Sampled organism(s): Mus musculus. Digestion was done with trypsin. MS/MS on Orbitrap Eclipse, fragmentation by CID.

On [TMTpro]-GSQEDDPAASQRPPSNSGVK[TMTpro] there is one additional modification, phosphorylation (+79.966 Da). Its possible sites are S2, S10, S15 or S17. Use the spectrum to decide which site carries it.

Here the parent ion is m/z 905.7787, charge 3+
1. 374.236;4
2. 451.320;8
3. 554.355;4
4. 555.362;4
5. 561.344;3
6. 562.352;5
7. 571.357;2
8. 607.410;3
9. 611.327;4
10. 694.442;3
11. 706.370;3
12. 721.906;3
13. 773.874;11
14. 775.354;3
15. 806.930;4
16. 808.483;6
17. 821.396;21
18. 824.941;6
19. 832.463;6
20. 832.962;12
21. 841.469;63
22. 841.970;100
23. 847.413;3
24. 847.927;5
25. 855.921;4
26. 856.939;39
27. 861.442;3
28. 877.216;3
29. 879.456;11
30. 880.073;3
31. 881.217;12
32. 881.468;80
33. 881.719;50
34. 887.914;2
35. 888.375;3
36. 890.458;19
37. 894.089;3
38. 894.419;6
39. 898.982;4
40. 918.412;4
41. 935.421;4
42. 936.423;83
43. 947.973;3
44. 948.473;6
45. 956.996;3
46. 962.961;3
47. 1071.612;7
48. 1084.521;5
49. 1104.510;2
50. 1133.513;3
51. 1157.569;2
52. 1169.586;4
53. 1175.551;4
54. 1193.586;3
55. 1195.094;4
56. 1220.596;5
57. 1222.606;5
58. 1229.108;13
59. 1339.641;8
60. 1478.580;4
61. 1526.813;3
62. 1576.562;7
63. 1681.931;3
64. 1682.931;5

Ion evidence (y4 at 694.442 and y5 at 808.483) fits S15, not S17. The ions b12^2 at 773.874 and y8 at 1169.586 fit S15 and not S10. With the modification on S15 there is a fit to b5 at 821.396, y14^2 at 890.458 and b6 at 936.423; with it on S2 there is not. S15 bears the modification, and the peptide is [TMTpro]-GSQEDDPAASQRPPS[Phospho]NSGVK[TMTpro].

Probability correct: 98%
Assigned peaks:
mz,ion
451.320,y1
607.410,y3
611.327,int. PAASQR
694.442,y4
706.370,b4
721.906,y11-H3PO4^2
773.874,b12^2
808.483,y5
821.396,b5
841.469,y14-H3PO4^2
841.970,y14-H3PO4^2 13C
890.458,y14^2
898.982,y15-H3PO4^2
918.412,b6-H2O
936.423,b6
947.973,y15^2
948.473,y15^2 13C
1071.612,y8-H3PO4
1104.510,b8
1169.586,y8
1175.551,b9
1681.931,y14-H3PO4
1682.931,y14-H3PO4 13C